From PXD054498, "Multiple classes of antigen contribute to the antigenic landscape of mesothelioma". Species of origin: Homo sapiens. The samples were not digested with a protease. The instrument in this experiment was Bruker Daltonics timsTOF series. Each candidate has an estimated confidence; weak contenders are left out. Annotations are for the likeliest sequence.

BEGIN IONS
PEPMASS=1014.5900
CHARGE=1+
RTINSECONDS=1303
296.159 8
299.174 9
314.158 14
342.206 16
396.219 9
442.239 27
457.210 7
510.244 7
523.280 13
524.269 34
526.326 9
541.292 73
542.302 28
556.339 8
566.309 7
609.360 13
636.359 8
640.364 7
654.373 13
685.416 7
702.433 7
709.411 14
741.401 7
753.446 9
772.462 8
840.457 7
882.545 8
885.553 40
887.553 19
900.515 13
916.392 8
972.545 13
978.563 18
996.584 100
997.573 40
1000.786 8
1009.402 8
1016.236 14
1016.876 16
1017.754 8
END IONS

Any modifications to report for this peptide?
No, none.

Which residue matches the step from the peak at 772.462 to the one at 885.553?
Between the peaks lies a gap of 113.091, matching leucine or isoleucine (L/I), for which the residue mass is 113.084.

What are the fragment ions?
{"772.462": "y7", "885.553": "y8 +L", "314.158": "b3 +ELA", "442.239": "b4 +Q", "541.292": "b5 +V", "654.373": "b6 +I", "753.446": "b7 +V", "840.457": "b8 +S", "556.339": "y5-NH3", "523.280": "b5-H2O", "524.269": "b5-NH3", "636.359": "b6-H2O", "996.584": "prec-H2O", "997.573": "prec-NH3", "299.174": "AQV internal", "542.302": "b5 iso1"}

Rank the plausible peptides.
ELAQVIVSR
ID confidence: 99%